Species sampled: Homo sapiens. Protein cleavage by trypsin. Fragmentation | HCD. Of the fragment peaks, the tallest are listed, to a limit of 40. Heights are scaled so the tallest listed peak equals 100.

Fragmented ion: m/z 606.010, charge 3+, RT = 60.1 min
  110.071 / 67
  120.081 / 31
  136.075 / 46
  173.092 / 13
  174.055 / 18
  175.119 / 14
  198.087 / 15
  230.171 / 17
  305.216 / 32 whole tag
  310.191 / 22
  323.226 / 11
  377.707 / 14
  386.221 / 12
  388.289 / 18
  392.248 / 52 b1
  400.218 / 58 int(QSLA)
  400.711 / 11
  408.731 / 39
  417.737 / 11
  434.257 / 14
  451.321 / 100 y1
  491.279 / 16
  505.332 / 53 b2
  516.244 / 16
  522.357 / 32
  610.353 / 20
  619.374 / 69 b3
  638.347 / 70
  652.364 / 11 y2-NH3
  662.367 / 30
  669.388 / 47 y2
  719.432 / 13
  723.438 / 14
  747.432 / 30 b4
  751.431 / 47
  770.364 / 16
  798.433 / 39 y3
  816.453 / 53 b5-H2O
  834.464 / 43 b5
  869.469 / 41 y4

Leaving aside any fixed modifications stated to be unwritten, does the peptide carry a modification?
Yes, this peptide has a TMTpro tag on the N-terminus, dioxidation on W9 and a TMTpro tag on K10.

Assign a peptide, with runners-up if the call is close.
(+304.21)-SLNQSLAEW(+31.99)K(+304.21)
Match probability: 0.90
Other possibilities: none close

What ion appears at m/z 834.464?
m/z 834.464 represents b5, namely the first 5 residues (SLNQS), charge 1+.

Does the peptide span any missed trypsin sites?
No.

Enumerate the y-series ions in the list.
y1, y2, y3 and y4.

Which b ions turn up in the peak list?
b1, b2, b3, b4 and b5.